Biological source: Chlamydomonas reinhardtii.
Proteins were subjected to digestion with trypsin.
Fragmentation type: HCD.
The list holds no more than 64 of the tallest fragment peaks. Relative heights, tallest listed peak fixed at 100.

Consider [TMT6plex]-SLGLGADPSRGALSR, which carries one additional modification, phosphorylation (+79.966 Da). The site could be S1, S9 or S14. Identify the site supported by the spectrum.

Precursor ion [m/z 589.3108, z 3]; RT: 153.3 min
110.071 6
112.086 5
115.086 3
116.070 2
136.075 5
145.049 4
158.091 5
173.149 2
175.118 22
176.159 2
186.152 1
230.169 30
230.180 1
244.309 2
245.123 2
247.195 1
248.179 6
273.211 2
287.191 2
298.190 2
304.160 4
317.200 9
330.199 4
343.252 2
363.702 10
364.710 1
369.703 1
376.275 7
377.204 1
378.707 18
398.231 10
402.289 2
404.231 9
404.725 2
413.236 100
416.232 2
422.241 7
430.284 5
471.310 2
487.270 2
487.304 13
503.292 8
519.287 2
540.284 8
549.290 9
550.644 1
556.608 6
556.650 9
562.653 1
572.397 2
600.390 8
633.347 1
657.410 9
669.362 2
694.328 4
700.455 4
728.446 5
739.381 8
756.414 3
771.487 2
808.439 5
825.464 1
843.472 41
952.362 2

site: S9 | peptide: [TMT6plex]-SLGLGADPS[Phospho]RGALSR. There is a fit between y6 2+ at 330.199 and y5 at 503.292 and S9, and none between y6 2+ at 330.199 and y5 at 503.292 and S14. ion(s): b1 at 317.200, b3 at 487.304 and b5 at 657.410 | fits: S9 | does not fit: S1.

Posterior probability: 99%
Assigned peaks:
  175.118 y1
  503.292 y5
  330.199 y6 2+
  317.200 b1
  430.284 b2
  487.304 b3
  600.390 b4
  657.410 b5
  728.446 b6
  843.472 b7
  158.091 y1-NH3
  245.123 y2-NH3
  364.710 y7-H3PO4 2+
  413.236 y8-H3PO4 2+
  825.464 b7-H2O
  402.289 a2
  572.397 a4
  700.455 a6
  556.650 p-H3PO4 3+
  112.086 imm R-NH3
  230.169 cleaved tag